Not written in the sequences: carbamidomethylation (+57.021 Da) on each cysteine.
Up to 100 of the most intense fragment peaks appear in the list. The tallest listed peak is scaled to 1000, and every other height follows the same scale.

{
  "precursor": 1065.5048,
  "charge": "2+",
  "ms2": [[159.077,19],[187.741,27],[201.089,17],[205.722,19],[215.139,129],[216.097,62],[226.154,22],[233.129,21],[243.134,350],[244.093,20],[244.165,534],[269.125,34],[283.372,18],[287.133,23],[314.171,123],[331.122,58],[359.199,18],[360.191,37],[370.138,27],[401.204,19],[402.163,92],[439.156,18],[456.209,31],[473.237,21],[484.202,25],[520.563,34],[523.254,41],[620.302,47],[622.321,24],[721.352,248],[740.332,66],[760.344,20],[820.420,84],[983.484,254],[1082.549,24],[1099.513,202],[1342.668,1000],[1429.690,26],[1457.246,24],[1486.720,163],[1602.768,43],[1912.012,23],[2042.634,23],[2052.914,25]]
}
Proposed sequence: IEASQDGSPYVYVTFNDPK - 99%
Molecular formula: C96H140N22O33; Calculated monoisotopic mass: 2128.9953 Da; Precursor mass error: -0.1 ppm; Share of listed intensity explained: 85%; Bond coverage: 13 of 18; Measured neutral mass: 2128.995 Da
Marked peaks: internal AS at 159.077; internal EA at 201.089; a2 at 215.139; internal SQ at 216.097; y2-H2O at 226.154; b2 at 243.134; internal QD at 244.093; y2 at 244.165; internal ASQ-H2O at 269.125; internal ASQ at 287.133; b3 at 314.171; internal SQD at 331.122; internal PYV at 360.191; b4 at 401.204; internal ASQD at 402.163; y4-NH3 at 456.209; y4 at 473.237; internal PYVY at 523.254; y5 at 620.302; internal PYVYV at 622.321; y6 at 721.352; y7 at 820.420; y8 at 983.484; y9 at 1082.549; y11 at 1342.668; y12 at 1429.690; y13 at 1486.720

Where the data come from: The sample is from Nitrososphaera viennensis EN76. Enzymatic digestion was performed using trypsin. What were the spectra measured on? Q Exactive Plus. Where isotope peaks gave a fragment's charge, it was converted to its singly charged m/z.